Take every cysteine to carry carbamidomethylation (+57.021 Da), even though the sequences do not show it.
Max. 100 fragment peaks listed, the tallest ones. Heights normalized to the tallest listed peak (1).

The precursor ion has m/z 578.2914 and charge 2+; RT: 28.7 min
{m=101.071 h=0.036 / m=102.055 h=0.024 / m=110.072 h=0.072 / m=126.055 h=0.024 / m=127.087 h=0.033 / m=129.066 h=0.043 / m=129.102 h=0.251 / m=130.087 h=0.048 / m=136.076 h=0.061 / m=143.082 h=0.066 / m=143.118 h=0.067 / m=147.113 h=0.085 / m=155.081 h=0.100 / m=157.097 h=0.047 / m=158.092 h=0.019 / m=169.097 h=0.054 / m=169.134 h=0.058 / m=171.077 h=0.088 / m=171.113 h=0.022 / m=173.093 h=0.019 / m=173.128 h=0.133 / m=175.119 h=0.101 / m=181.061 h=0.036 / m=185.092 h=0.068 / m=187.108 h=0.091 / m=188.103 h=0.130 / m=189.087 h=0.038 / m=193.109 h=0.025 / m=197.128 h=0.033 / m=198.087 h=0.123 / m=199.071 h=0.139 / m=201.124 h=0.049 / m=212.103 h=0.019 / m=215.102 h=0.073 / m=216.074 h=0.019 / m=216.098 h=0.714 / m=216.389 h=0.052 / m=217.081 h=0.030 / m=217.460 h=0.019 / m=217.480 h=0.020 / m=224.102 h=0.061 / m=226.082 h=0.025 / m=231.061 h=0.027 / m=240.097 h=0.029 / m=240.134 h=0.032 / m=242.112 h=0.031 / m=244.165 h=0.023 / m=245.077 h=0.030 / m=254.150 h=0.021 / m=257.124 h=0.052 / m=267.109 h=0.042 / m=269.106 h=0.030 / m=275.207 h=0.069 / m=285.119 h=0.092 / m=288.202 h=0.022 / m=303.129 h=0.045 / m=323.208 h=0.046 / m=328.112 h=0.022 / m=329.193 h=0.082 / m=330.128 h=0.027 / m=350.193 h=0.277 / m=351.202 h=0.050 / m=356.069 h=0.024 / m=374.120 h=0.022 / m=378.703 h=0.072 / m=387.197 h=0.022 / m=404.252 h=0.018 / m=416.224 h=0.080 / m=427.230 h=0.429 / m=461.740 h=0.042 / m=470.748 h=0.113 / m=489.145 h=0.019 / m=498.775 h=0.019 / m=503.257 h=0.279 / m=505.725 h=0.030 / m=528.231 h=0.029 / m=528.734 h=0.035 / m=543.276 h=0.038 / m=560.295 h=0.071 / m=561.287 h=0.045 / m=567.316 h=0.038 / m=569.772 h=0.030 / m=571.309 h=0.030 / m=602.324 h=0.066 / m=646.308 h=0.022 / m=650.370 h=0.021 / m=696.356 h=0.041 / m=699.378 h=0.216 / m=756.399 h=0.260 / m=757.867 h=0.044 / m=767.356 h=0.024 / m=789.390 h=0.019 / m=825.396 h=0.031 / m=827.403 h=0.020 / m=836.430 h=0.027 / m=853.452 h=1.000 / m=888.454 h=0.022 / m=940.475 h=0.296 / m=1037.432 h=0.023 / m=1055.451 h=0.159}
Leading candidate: NTSPGPVSSPGR (confidence 99%)
Mods: none; Formula: C47H78N16O18; Matched intensity: 64%; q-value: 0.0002; From protein: Proline-rich protein 36 (PRR36, Q9H6K5); Protein positions: 108-119; Order taken from the database: N1-T2, P10-G11
Assignments:
int(PG-28): 127.09
int(PG): 155.08
int(SP-28): 157.10
y1-17: 158.09
int(VS-18): 169.10
int(PV-28): 169.13
int(TS-18): 171.08
y1: 175.12
int(SP): 185.09
int(VS): 187.11
a2: 188.10
int(TS): 189.09
int(PV): 197.13
b2-18: 198.09
b2-17: 199.07
b2: 216.10
int(SPG-18): 224.10
int(SPG): 242.11
int(GPV): 254.15
b3-18: 285.12
b3: 303.13
y3: 329.19
y7(2+): 350.19
int(PGPV): 351.20
y8(2+): 378.70
y4: 416.22
y9(2+): 427.23
y10-18(2+): 461.74
y10(2+): 470.75
y5: 503.26
prec-17(2+): 569.77
y6: 602.32
y7: 699.38
y8: 756.40
y9-17: 836.43
y9: 853.45

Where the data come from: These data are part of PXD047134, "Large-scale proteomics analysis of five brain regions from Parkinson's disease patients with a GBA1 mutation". The analysed material came from Homo sapiens. The sample: material: brain tissue; clinical group: idiopathic Parkinson's disease. Enzyme used for proteolysis: trypsin. Fragmentation by HCD; spectra measured on Q Exactive HF.